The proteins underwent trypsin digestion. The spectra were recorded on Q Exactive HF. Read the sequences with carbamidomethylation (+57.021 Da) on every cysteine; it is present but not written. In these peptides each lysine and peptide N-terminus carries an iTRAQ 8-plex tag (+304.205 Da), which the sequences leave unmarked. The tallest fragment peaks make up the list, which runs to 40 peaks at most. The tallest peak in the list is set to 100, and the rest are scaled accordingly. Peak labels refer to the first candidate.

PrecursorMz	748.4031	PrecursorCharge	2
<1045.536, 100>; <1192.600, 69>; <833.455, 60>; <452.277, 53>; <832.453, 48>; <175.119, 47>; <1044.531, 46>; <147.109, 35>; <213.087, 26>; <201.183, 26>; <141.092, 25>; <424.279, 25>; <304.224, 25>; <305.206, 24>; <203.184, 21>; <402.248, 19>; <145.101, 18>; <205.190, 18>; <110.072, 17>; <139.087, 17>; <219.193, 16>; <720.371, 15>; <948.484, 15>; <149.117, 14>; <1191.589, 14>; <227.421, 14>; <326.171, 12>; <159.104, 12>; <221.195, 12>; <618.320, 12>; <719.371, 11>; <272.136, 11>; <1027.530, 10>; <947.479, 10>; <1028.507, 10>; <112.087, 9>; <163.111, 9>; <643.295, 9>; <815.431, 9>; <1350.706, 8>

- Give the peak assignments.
  immonium R-NH3 (112.087); y1 (175.119); y2-NH3 (272.136); internal PDL (326.171); y3 (402.248); b1 (452.277); y5 (618.320); internal PDLTSE (643.295); y6 (719.371); y7-NH3 (815.431); y7 (832.453); y8 (947.479); y9 (1044.531)

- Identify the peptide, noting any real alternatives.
  FPDLTSELNR
Match probability: 99%
Could also be: -

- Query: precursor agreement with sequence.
  The error is -4.6 ppm, given a calculated m/z of 748.4065.